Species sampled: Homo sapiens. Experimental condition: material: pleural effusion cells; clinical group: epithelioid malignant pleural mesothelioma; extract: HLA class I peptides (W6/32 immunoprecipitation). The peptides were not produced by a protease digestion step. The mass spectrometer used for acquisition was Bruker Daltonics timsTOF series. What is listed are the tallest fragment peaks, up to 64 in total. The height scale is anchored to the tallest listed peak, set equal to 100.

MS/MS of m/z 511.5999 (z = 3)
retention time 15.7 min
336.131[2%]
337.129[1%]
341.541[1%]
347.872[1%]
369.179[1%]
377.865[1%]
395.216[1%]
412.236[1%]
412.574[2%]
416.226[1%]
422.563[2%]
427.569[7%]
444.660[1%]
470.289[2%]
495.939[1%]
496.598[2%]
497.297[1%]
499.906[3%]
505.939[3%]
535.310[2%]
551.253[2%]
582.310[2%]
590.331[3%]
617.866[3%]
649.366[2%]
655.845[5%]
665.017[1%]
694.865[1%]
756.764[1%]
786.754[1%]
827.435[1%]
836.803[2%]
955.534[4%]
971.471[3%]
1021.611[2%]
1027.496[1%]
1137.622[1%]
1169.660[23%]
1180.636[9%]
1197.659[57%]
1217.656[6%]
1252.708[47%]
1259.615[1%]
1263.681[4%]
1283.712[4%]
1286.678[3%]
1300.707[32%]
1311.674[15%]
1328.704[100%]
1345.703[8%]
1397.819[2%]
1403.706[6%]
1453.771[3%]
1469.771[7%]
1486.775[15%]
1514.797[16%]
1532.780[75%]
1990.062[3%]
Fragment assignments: {"336.131": "y2", "337.129": "y2 M+1", "369.179": "b3-H2O", "505.939": "prec-NH3^3", "590.331": "b9-H2O^2", "655.845": "b10-H2O^2", "827.435": "b6", "955.534": "b7", "1169.660": "a9", "1180.636": "b9-NH3", "1197.659": "b9", "1300.707": "a10", "1311.674": "b10-NH3", "1328.704": "b10", "1403.706": "y10", "1532.780": "prec"}
Best match: EEKRRQKIEMW - almost certain
Modified residues: none
Formula: C66H109N21O19S
Monoisotopic mass: 1531.7929 Da
Bonds covered: 5 of 10
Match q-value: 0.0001
Source protein: Selenoprotein S (SELENOS, Q9BQE4)
Location: 109-119
Organism: Homo sapiens